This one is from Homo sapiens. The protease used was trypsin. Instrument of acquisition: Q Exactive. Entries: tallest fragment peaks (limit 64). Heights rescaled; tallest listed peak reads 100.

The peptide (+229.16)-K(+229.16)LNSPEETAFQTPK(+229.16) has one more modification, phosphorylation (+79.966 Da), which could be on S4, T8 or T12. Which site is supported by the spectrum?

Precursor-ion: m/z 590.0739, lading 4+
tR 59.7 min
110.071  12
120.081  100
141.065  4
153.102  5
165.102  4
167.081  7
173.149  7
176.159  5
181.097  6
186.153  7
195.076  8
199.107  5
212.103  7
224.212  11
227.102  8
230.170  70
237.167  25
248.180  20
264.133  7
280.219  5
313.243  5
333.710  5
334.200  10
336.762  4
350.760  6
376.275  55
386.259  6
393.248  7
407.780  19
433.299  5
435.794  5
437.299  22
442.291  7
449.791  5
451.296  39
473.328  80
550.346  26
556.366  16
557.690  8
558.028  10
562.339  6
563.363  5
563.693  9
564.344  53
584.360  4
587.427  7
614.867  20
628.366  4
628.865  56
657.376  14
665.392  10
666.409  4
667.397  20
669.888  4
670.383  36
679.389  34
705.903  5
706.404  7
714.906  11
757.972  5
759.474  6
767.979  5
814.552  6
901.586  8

There is a fit between b8^2+ at 679.389 and b9^2+ at 714.906 and T12, and none between b8^2+ at 679.389 and b9^2+ at 714.906 and T8. A fit to b4^2+ at 451.296, b6^2+ at 564.344 and b7^2+ at 628.865 is obtained with T12 and not with S4. The position is T12, as in (+229.16)-K(+229.16)LNSPEETAFQT(+79.97)PK(+229.16).

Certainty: 99%
Fragment matches: y1 (376.275); y2 (473.328); y2^2+ (237.167); b1 (587.427); b2^2+ (350.760); b3 (814.552); b3^2+ (407.780); b4 (901.586); b4^2+ (451.296); b6^2+ (564.344); b7^2+ (628.865); b8^2+ (679.389); b9^2+ (714.906); y3-H3PO4 (556.366); b4-H2O^2+ (442.291); b8-H2O^2+ (670.383); b9-H2O^2+ (705.903); internal PE-CO (199.107); internal PE (227.102); immonium F (120.081); cleaved tag (230.170); b9-H2O^2+ isotope (706.404)